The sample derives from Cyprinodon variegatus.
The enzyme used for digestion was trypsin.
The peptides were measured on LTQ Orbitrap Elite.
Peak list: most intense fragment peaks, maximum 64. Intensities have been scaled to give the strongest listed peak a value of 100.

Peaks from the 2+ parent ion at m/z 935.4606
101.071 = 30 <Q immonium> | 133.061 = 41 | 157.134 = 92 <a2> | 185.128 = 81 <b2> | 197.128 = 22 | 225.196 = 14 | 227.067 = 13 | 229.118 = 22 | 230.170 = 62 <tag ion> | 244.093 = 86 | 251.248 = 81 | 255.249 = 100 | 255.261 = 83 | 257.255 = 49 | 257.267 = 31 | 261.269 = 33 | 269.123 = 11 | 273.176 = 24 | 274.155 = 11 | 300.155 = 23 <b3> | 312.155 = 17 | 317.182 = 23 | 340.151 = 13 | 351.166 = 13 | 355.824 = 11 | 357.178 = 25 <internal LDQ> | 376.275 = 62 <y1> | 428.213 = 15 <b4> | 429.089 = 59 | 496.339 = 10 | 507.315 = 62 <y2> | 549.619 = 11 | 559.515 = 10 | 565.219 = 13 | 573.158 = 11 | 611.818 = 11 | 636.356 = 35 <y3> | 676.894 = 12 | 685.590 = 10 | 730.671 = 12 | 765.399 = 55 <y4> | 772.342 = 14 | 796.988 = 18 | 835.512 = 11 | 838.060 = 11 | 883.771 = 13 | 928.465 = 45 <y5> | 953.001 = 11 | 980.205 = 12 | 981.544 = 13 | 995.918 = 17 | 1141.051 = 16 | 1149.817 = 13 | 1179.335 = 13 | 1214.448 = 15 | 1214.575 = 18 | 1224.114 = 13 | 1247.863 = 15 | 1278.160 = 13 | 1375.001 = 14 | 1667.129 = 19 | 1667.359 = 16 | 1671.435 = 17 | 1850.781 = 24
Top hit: ALDQLDGTQYEEMK(tmt) (99%)
Modifications: a TMT 6/10/11-plex tag on K14; Error: +2.0 ppm; Backbone bonds with an ion: 8 of 13; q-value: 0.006; Protein: Apolipoprotein A-Ib (A0A3Q2D4Y7); Protein's organism: Cyprinodon variegatus